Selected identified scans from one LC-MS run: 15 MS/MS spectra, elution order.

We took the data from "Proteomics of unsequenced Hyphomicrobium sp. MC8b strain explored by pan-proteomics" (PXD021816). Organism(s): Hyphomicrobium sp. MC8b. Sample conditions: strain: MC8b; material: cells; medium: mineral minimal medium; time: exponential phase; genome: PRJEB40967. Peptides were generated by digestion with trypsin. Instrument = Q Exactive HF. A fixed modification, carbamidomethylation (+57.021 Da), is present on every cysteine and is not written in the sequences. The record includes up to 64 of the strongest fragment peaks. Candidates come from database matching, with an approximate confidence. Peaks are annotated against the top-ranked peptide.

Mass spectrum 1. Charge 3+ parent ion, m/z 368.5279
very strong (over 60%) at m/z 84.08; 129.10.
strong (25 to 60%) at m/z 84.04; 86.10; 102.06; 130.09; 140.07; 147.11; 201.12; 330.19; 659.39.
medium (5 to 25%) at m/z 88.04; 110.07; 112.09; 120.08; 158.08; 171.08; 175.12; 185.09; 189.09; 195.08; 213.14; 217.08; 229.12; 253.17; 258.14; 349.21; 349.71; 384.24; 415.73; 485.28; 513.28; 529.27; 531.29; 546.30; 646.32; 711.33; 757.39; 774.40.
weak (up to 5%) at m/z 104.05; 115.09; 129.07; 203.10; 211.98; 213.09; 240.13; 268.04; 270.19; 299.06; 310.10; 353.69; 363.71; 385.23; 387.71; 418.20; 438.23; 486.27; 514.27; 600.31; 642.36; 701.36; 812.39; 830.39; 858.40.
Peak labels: imm E-H2O at 84.04, imm K-NH3 at 84.08, imm L/I at 86.10, imm D at 88.04, imm E at 102.06, imm R-NH3 at 112.09, y1-H2O at 129.10, y1-NH3 at 130.09, y1 at 147.11, a2 at 201.12, b2 at 229.12, y2-H2O at 258.14, y5++ at 330.19, int(LRN) at 384.24, y6++ at 387.71, y7++ at 438.23, int(TDLR) at 486.27, int(LRNE) at 513.28, y4-NH3 at 529.27, y4 at 546.30, y5-NH3 at 642.36, y5 at 659.39, y6-NH3 at 757.39, y6 at 774.40
Sequence: VETDLRNEK
Conf.: secure, 99%
Runners-up: none close
Theoretical neutral mass: 1102.5619 Da
Error: +0.0 ppm
Explained intensity: 62%
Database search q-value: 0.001
Measured neutral mass: 1102.562 Da

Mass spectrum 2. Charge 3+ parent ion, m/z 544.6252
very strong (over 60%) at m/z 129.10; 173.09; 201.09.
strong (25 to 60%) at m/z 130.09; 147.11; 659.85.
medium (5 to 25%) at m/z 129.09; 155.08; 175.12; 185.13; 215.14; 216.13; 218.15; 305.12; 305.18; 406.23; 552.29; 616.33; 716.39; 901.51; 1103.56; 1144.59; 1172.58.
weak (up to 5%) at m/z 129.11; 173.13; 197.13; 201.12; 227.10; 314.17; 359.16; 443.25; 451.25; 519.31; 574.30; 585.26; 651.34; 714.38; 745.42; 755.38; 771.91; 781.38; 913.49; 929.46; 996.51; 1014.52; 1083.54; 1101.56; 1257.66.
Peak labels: y1-H2O at 129.10, imm R at 129.11, y1-NH3 at 130.09, y1 at 147.11, a2 at 173.09, int(LT-H2O) at 197.13, b2 at 201.09, y2-NH3 at 201.12, int(LT) at 215.14, int(SK) at 216.13, y2 at 218.15, int(PE) at 227.10, y3 at 305.18, b3 at 314.17, y4 at 406.23, y8++ at 451.25, y5 at 519.31, y10++ at 552.29, b6 at 616.33, y12-NH3++ at 651.34, y12++ at 659.85, y13++ at 716.39, y7 at 745.42, y14-H2O++ at 771.91, y8 at 901.51, y10 at 1103.56
Sequence: AELSKSDRPELTSAK
Conf.: secure, 99%
Runners-up: none close
Theoretical neutral mass: 1630.8526 Da
Error: +0.7 ppm
Explained intensity: 80%
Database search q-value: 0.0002
Measured neutral mass: 1630.854 Da

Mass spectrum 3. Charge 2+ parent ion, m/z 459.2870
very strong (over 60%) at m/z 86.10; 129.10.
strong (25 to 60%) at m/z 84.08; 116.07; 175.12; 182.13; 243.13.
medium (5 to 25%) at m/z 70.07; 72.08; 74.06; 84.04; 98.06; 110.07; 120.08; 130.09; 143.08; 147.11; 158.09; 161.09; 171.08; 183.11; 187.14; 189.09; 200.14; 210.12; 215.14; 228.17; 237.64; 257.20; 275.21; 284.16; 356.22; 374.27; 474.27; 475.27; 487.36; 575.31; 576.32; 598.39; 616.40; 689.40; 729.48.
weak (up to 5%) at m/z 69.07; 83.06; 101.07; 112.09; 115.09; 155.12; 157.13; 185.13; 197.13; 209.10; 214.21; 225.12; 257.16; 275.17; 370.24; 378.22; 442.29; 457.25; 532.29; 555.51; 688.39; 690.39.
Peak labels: imm V at 72.08, imm T at 74.06, imm E-H2O at 84.04, imm K-NH3 at 84.08, imm L/I at 86.10, y1-H2O at 129.10, y1-NH3 at 130.09, y1 at 147.11, a2 at 161.09, b2-H2O at 171.08, b2 at 189.09, y2-H2O at 257.20, y2 at 275.21, b3-H2O at 284.16, int(IEL) at 356.22, y3 at 374.27, y4 at 487.36, y5-H2O at 598.39, y5 at 616.40, y6 at 729.48
Sequence: STIELVKK
Conf.: secure, 99%
Runners-up: none close
Theoretical neutral mass: 916.5593 Da
Error: +0.1 ppm
Explained intensity: 51%
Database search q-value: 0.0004
Measured neutral mass: 916.559 Da

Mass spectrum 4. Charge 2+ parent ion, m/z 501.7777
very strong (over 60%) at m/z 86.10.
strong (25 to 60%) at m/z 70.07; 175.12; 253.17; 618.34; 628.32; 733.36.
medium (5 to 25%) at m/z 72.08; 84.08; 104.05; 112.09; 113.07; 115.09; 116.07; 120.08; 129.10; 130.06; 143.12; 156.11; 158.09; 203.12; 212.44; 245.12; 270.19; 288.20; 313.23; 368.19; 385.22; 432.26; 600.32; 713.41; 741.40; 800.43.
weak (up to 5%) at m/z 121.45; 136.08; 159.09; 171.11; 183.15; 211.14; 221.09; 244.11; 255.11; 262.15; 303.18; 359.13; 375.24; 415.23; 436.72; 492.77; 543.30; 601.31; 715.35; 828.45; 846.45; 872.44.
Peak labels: imm L/I at 86.10, imm R-NH3 at 112.09, int(GI-CO) at 143.12, y1-NH3 at 158.09, imm W at 159.09, int(GI) at 171.11, y1 at 175.12, int(WG) at 244.11, y2-NH3 at 245.12, b2-NH3 at 253.17, y2 at 262.15, b2 at 270.19, int(DWG) at 359.13, b3-NH3 at 368.19, y3 at 375.24, b3 at 385.22, y4-NH3 at 415.23, y4 at 432.26, y7-NH3++ at 436.72, precursor-H2O++ at 492.77, y5-H2O at 600.32, y5-NH3 at 601.31, y5 at 618.34, b5 at 628.32, a6 at 713.41, y6-H2O at 715.35, y6 at 733.36, b6 at 741.40, y7-NH3 at 872.44
Sequence: LRDWGISR
Conf.: secure, 99%
Runners-up: none close
Theoretical neutral mass: 1001.5407 Da
Error: +0.2 ppm
Explained intensity: 71%
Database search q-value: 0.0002
Measured neutral mass: 1001.541 Da

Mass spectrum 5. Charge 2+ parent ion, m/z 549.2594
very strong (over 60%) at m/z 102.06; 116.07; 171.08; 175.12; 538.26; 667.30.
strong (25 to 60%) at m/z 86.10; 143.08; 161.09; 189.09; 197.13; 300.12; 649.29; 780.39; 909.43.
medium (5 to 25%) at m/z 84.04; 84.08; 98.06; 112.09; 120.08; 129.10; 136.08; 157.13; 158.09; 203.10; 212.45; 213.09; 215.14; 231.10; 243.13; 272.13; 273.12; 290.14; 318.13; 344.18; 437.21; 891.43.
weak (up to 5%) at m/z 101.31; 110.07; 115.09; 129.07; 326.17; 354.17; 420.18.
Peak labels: imm E-H2O at 84.04, imm L/I at 86.10, imm E at 102.06, imm R-NH3 at 112.09, imm F at 120.08, y1-NH3 at 158.09, a2 at 161.09, b2-H2O at 171.08, y1 at 175.12, b2 at 189.09, int(TE-CO) at 203.10, int(TE-H2O) at 213.09, int(EI-CO) at 215.14, int(TE) at 231.10, int(EI) at 243.13, y2-NH3 at 273.12, y2 at 290.14, b3-H2O at 300.12, b3 at 318.13, int(TEI-H2O) at 326.17, int(TEI) at 344.18, y3-NH3 at 420.18, y3 at 437.21, y4 at 538.26, y5-H2O at 649.29, y5 at 667.30, y6 at 780.39, y7 at 909.43
Sequence: STEIETFDR
Conf.: secure, 99%
Runners-up: none close
Theoretical neutral mass: 1096.5037 Da
Error: +0.5 ppm
Explained intensity: 77%
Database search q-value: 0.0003
Measured neutral mass: 1096.504 Da

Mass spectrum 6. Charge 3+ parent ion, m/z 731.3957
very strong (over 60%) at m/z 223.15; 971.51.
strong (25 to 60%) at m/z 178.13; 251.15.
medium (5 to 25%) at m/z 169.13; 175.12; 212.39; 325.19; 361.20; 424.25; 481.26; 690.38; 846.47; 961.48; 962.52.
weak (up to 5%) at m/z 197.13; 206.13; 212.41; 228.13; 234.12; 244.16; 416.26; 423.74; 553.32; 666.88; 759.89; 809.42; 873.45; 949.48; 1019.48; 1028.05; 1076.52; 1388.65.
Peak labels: int(PV-CO) at 169.13, y1 at 175.12, int(PV) at 197.13, a2 at 223.15, int(VQ) at 228.13, b2 at 251.15, int(PVQ) at 325.19, y4 at 416.26, y7++ at 423.74, int(PVQV) at 424.25, y8++ at 481.26, y5 at 553.32, y6 at 690.38, y13++ at 759.89, y14++ at 809.42, y7 at 846.47, y15++ at 873.45, y17-H2O++ at 962.52, y17++ at 971.51, y18++ at 1028.05, y9 at 1076.52, y12-NH3 at 1388.65
Sequence: HIPVQVLTLDDDRHHGLAR
Conf.: secure, 99%
Runners-up: none close
Theoretical neutral mass: 2191.1610 Da
Error: +1.9 ppm
Explained intensity: 83%
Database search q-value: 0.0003
Measured neutral mass: 2191.165 Da

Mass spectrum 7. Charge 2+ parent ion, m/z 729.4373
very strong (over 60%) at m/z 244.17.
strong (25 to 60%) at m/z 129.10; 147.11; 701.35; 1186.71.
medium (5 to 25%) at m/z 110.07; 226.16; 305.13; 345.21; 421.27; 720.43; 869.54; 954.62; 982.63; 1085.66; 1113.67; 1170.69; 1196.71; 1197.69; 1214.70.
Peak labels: y1-H2O at 129.10, y1 at 147.11, y2-H2O at 226.16, y2 at 244.17, y3 at 345.21, precursor-H2O++ at 720.43, b7 at 869.54, a8 at 954.62, b8 at 982.63, b9 at 1113.67, b10-H2O at 1196.71, b10-NH3 at 1197.69, b10 at 1214.70
Sequence: NFRKPLILMTPK
Conf.: probable, 90%
Runners-up: none close
Theoretical neutral mass: 1456.8588 Da
Error: +0.8 ppm
Explained intensity: 68%
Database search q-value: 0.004
Measured neutral mass: 1456.860 Da

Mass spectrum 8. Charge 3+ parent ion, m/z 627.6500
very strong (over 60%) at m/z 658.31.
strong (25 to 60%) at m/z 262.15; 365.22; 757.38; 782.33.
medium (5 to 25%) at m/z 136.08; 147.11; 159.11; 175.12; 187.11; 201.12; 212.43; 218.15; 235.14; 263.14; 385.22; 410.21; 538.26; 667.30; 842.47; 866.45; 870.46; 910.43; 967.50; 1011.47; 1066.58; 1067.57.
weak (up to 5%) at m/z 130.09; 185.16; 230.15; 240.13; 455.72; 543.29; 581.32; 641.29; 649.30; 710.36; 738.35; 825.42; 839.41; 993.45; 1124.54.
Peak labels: y1 at 175.12, int(TK) at 230.15, y2 at 262.15, b5-H2O++ at 263.14, b3 at 385.22, y7++ at 455.72, y4 at 538.26, b5 at 543.29, b6-NH3 at 641.29, y5-H2O at 649.30, b6 at 658.31, y5 at 667.30, b7 at 757.38, y6 at 782.33, a8 at 842.47, b8 at 870.46, y7 at 910.43, y8-H2O at 993.45, y8 at 1011.47, y9 at 1124.54
Sequence: RLDSADVLTKDEFESR
Conf.: secure, 99%
Runners-up: none close
Theoretical neutral mass: 1879.9276 Da
Error: +0.3 ppm
Explained intensity: 62%
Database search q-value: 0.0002
Measured neutral mass: 1879.928 Da
Probably co-isolated: SVVTGVEMFRK/2 at m/z 626.84, with y1 at 147.11, b2 at 187.11, y4 at 581.32, y5 at 710.36, y7 at 866.45, y8 at 967.50

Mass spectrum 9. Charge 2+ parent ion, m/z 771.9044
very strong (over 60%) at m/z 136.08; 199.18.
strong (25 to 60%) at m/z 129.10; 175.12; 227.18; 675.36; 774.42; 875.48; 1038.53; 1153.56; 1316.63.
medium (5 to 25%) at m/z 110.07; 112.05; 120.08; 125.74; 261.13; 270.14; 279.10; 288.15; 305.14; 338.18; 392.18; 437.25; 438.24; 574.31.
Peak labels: imm H at 110.07, imm Y at 136.08, y1 at 175.12, a2 at 199.18, b2 at 227.18, int(YD) at 279.10, y2 at 338.18, int(IYD) at 392.18, y3 at 437.25, y7++ at 438.24, y4 at 574.31, y5 at 675.36, y6 at 774.42, y7 at 875.48, y8 at 1038.53, y9 at 1153.56, y10 at 1316.63
Sequence: LIYDYTVTHVYR
Conf.: secure, 99%
Runners-up: none close
Theoretical neutral mass: 1541.7878 Da
Error: +4.2 ppm
Explained intensity: 86%
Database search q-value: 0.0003
Measured neutral mass: 1541.794 Da

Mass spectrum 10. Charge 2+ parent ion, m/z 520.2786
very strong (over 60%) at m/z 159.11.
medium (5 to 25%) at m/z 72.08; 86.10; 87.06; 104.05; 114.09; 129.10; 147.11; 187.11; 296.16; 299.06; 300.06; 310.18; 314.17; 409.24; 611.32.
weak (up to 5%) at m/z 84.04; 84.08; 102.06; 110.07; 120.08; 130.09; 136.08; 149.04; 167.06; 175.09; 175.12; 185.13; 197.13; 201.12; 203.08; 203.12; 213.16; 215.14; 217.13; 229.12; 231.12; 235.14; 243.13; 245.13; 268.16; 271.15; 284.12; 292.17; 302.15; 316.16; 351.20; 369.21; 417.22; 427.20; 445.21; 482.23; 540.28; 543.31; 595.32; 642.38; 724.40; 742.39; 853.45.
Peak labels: imm V at 72.08, imm E-H2O at 84.04, imm K-NH3 at 84.08, imm L/I at 86.10, imm E at 102.06, imm M at 104.05, y1-H2O at 129.10, y1-NH3 at 130.09, imm Y at 136.08, y1 at 147.11, a2 at 159.11, int(AM-CO) at 175.09, int(LA) at 185.13, b2 at 187.11, int(VE-CO) at 201.12, int(AM) at 203.08, int(MV-CO) at 203.12, int(EL-CO) at 215.14, int(VE) at 229.12, int(MV) at 231.12, int(EL) at 243.13, y2-H2O at 292.17, int(ELA-H2O) at 296.16, int(AMV) at 302.15, y2 at 310.18, int(ELA) at 314.17, y3 at 409.24, int(ELAM) at 445.21, y4 at 540.28, y5 at 611.32, y6 at 724.40, y7 at 853.45
Sequence: SVELAMVYK
Conf.: secure, 99%
Runners-up: none close
Theoretical neutral mass: 1038.5420 Da
Error: +0.7 ppm
Explained intensity: 78%
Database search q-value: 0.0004
Measured neutral mass: 1038.543 Da

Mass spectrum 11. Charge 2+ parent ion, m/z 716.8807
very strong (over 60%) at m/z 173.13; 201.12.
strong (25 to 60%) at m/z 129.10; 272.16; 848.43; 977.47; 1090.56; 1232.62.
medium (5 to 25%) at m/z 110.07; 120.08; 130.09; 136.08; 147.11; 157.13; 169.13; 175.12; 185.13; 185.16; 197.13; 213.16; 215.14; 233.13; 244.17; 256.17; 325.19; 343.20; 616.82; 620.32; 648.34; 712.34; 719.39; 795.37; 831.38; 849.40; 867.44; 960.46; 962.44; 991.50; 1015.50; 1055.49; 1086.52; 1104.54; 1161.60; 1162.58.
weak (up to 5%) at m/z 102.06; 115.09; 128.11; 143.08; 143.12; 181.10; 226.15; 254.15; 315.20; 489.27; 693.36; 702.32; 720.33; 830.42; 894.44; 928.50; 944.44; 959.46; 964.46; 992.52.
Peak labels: imm E at 102.06, int(AA-CO) at 115.09, y1-H2O at 129.10, y1-NH3 at 130.09, int(AA) at 143.08, y1 at 147.11, int(IA-CO) at 157.13, a2 at 173.13, int(IA) at 185.13, b2 at 201.12, a3 at 244.17, b3-H2O at 254.15, int(IAA) at 256.17, b3 at 272.16, a4 at 315.20, b4-H2O at 325.19, b4 at 343.20, y4 at 489.27, y11++ at 616.82, y5 at 620.32, y6 at 719.39, y7-H2O at 830.42, y7 at 848.43, y8-H2O at 959.46, y8-NH3 at 960.46, y8 at 977.47, y9 at 1090.56, y10 at 1161.60, y11 at 1232.62
Sequence: SIAALEEVMRADK
Conf.: secure, 99%
Runners-up: none close
Theoretical neutral mass: 1431.7392 Da
Error: +5.4 ppm
Explained intensity: 67%
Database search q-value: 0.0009
Measured neutral mass: 1431.747 Da

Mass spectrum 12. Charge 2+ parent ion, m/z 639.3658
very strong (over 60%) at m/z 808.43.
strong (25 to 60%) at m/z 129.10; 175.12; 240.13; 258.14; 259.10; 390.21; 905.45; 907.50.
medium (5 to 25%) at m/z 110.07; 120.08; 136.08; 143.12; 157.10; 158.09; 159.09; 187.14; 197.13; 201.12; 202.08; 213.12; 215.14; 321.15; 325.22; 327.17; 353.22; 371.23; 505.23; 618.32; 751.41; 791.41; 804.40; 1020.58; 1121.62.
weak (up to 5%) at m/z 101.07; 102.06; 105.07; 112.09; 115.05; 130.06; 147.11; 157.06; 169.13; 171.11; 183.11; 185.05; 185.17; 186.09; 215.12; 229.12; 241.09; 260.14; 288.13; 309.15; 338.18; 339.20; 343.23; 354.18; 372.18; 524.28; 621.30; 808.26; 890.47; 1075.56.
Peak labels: imm R-NH3 at 112.09, a2 at 129.10, imm Y at 136.08, int(GI-CO) at 143.12, b2 at 157.10, y1-NH3 at 158.09, int(GI) at 171.11, y1 at 175.12, int(VT-H2O) at 183.11, int(TL-CO) at 187.14, int(TL-H2O) at 197.13, int(VT) at 201.12, int(NS) at 202.08, int(TL) at 215.14, b3-H2O at 240.13, b3 at 258.14, y2-NH3 at 321.15, y2 at 338.18, a4 at 343.23, b4-H2O at 353.22, b4 at 371.23, y4 at 524.28, y5-NH3 at 621.30, y6 at 751.41, y7-NH3 at 791.41, y7 at 808.43, y8-NH3 at 890.47, y8 at 907.50, y9 at 1020.58
Sequence: GVTLVGINSVYR
Conf.: secure, 99%
Runners-up: none close
Theoretical neutral mass: 1276.7139 Da
Error: +2.4 ppm
Explained intensity: 65%
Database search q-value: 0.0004
Measured neutral mass: 1276.717 Da

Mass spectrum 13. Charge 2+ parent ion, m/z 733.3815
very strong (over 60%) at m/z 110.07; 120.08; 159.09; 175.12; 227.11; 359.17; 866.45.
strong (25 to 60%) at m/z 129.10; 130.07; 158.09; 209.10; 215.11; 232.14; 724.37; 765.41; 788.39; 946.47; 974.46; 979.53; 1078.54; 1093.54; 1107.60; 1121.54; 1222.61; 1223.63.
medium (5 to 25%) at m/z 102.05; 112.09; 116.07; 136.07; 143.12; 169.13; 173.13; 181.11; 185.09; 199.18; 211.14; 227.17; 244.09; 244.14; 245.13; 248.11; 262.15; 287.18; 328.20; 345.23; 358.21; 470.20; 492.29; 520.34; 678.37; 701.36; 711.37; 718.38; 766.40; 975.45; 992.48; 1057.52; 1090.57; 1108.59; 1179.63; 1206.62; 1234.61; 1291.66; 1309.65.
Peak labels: imm R-NH3 at 112.09, imm F at 120.08, y1-NH3 at 158.09, imm W at 159.09, y1 at 175.12, y2-NH3 at 215.11, b2-NH3 at 227.11, y2 at 232.14, int(DQ) at 244.09, b2 at 244.14, y3-NH3 at 328.20, y3 at 345.23, b3 at 359.17, b4-NH3 at 470.20, y4 at 492.29, y5 at 678.37, b6 at 701.36, precursor-H2O++ at 724.37, y6 at 765.41, b7 at 788.39, y7 at 866.45, a8 at 946.47, b8 at 974.46, y8 at 979.53, y9-NH3 at 1090.57, a9 at 1093.54, y9 at 1107.60, b9 at 1121.54, y10 at 1222.61, b10 at 1234.61, b11 at 1291.66
Sequence: SRDQITSWFIGR
Conf.: secure, 99%
Runners-up: none close
Theoretical neutral mass: 1464.7474 Da
Error: +0.7 ppm
Explained intensity: 64%
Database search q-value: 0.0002
Measured neutral mass: 1464.748 Da

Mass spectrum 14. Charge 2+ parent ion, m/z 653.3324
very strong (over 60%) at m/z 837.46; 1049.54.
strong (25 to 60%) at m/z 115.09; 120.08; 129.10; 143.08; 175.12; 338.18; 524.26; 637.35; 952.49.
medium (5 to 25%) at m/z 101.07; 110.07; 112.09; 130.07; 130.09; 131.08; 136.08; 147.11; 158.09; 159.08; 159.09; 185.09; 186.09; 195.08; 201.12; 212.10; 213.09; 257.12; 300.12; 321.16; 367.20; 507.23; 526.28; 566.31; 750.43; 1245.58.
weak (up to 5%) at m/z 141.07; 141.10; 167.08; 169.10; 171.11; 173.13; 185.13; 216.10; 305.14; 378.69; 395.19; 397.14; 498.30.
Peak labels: imm R-NH3 at 112.09, a2 at 115.09, imm Y at 136.08, b2 at 143.08, y1-NH3 at 158.09, imm W at 159.09, int(SL-CO) at 173.13, y1 at 175.12, int(PD-CO) at 185.09, int(AN) at 186.09, int(SL) at 201.12, int(NP) at 212.10, int(PD) at 213.09, b3 at 257.12, int(PDS) at 300.12, y2-NH3 at 321.16, y2 at 338.18, y5-NH3++ at 367.20, y3-NH3 at 507.23, y3 at 524.26, int(PDSLL) at 526.28, y4 at 637.35, y5 at 750.43, y6 at 837.46, y7 at 952.49, y8 at 1049.54
Sequence: AANPDSLLWYR
Conf.: secure, 99%
Runners-up: none close
Theoretical neutral mass: 1304.6513 Da
Error: -0.8 ppm
Explained intensity: 74%
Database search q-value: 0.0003
Measured neutral mass: 1304.650 Da

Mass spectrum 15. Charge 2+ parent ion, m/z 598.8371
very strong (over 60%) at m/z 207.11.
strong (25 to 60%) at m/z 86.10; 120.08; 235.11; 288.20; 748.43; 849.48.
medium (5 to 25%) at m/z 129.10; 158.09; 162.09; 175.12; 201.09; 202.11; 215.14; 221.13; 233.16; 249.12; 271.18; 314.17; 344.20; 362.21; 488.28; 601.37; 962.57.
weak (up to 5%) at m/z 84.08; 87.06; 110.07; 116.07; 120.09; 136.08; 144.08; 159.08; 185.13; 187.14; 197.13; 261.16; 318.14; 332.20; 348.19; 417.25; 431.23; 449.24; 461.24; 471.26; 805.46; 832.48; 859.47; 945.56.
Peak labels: imm L/I at 86.10, imm F at 120.08, y1-NH3 at 158.09, y1 at 175.12, int(IA) at 185.13, int(AE) at 201.09, int(SF-CO) at 207.11, a2 at 221.13, int(FL-CO) at 233.16, int(SF) at 235.11, b2 at 249.12, int(FL) at 261.16, y2-NH3 at 271.18, y2 at 288.20, int(IAE) at 314.17, int(FIA) at 332.20, b3-H2O at 344.20, int(FLS) at 348.19, b3 at 362.21, y3 at 417.25, b4-H2O at 431.23, b4 at 449.24, int(FIAE) at 461.24, y4-NH3 at 471.26, y4 at 488.28, y5 at 601.37, y6 at 748.43
Sequence: TFLSFIAEIR
Conf.: secure, 99%
Runners-up: none close
Theoretical neutral mass: 1195.6601 Da
Error: -0.4 ppm
Explained intensity: 78%
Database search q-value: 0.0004
Measured neutral mass: 1195.660 Da